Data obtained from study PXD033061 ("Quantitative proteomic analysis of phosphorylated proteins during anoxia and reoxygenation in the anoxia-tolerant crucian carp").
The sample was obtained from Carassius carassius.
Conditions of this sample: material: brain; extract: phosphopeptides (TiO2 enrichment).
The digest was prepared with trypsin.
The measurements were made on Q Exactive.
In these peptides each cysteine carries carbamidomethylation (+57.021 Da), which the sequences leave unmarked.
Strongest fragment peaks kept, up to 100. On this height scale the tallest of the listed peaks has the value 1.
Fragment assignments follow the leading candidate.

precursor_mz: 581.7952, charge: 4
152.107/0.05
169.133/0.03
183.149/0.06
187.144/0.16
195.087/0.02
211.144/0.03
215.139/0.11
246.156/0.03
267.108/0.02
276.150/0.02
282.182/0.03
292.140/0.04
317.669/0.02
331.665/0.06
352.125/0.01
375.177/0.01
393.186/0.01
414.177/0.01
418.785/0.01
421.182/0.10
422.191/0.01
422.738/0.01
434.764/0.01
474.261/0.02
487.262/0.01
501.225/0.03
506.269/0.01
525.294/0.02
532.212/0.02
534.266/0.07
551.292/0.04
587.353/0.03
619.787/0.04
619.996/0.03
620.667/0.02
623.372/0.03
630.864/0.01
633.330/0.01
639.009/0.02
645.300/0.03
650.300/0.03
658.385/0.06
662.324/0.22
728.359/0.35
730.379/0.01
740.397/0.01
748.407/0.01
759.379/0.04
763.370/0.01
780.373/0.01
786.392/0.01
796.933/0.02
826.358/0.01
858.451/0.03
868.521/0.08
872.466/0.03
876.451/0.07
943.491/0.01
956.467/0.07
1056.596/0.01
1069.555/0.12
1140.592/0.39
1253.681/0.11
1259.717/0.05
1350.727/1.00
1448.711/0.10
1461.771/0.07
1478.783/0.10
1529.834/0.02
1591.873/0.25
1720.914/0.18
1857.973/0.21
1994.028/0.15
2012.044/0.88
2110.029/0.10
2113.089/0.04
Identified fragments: 183.149 PL-CO internal, 187.144 a2, 195.087 GH internal, 211.144 PL internal, 215.139 b2, 267.108 HE internal, 282.182 PLA internal, 292.140 PGH internal, 393.186 TPGH internal, 421.182 PGHE internal, 422.191 y7-H3PO4++, 487.262 b9++, 501.225 y4-H3PO4, 506.269 b5, 534.266 PGHEL internal, 619.787 y10++, 623.372 PLALID internal, 662.324 PGHELQ internal, 728.359 y6-H3PO4, 730.379 b7-H2O, 748.407 b7, 780.373 y13-NH3++, 858.451 b8-H2O, 876.451 b8, 956.467 b9-NH3, 1069.555 b10-NH3, 1140.592 b11-NH3, 1253.681 b12-NH3, 1350.727 y12-H3PO4, 1448.711 y12, 1478.783 y13-H3PO4, 1591.873 y14-H3PO4, 1720.914 y15-H3PO4, 1857.973 y16-H3PO4, 2012.044 y18-H3PO4, 2110.029 y18, 2113.089 y19-H3PO4
ID: LTPGHELQPLALIDARPCS(ph)R
P(correct): 99%
Next best: -
Modifications: phosphorylation on S19
Elemental formula: C97H163N30O32PS
Calculated monoisotopic mass: 2323.1508 Da
Precursor mass error: +0.4 ppm
Matched intensity: 81%
Measured neutral mass: 2323.152 Da
Order not fixed by the main ion series: L1-T2, P3-H5, E6-L7, A11-R20